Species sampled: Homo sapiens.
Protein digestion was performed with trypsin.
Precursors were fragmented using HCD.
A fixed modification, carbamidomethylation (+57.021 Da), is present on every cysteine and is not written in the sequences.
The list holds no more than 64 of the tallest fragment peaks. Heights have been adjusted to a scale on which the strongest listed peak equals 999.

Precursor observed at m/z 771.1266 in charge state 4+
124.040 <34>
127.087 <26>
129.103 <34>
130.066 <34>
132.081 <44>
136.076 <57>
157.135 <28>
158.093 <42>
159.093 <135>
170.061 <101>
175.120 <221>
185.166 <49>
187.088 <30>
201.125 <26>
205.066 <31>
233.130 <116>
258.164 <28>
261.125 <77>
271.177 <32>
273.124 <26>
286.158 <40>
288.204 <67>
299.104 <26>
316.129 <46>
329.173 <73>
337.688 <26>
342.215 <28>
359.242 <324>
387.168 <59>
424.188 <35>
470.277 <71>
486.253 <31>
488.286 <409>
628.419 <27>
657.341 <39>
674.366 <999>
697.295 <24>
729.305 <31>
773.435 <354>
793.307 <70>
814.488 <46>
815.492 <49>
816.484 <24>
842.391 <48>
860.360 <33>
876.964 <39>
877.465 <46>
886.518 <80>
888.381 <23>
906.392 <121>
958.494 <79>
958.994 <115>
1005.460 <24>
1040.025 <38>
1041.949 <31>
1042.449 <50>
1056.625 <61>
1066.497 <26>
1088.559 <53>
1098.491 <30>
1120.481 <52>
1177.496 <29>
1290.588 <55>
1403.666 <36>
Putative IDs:
1) GM[+15.9949]ESKEDIPYYFYRDDGLLVWEAIR [confident]
Mods: oxidation on M2 | Molecular formula: C141H205N33O43S | Theoretical neutral mass: 3080.4590 Da | Backbone bonds with an ion: 15 of 24 | Source protein: Polyunsaturated fatty acid 5-lipoxygenase (ALOX5, P09917) | Protein positions: 459-483 | Precursor neutral mass: 3080.477 Da | Order taken from the database: G1-M2, E3-D7, F12-D16
Peak labels: 136.076: immonium Y, 158.093: y1-NH3, 159.093: immonium W, 175.120: y1, 205.066: b2, 233.130: internal PY-CO, 261.125: internal PY, 271.177: y2-NH3, 286.158: internal VW, 288.204: y2, 316.129: internal WE, 329.173: y5-NH3 2+, 337.688: y5 2+, 342.215: y3-NH3, 359.242: y3, 387.168: internal WEA, 424.188: internal PYY, 470.277: y4-H2O, 488.286: y4, 657.341: y5-NH3, 674.366: y5, 729.305: b7-CH4SO, 773.435: y6, 793.307: b7, 842.391: b8-CH4SO, 876.964: y14 2+, 877.465: y14 2+ iso1, 886.518: y7, 888.381: b8-H2O, 906.392: b8, 958.494: y15 2+, 958.994: y15 2+ iso1, 1040.025: y16 2+, 1041.949: b17 2+, 1042.449: b17 2+ iso1, 1056.625: y9, 1088.559: y17 2+, 1098.491: b18 2+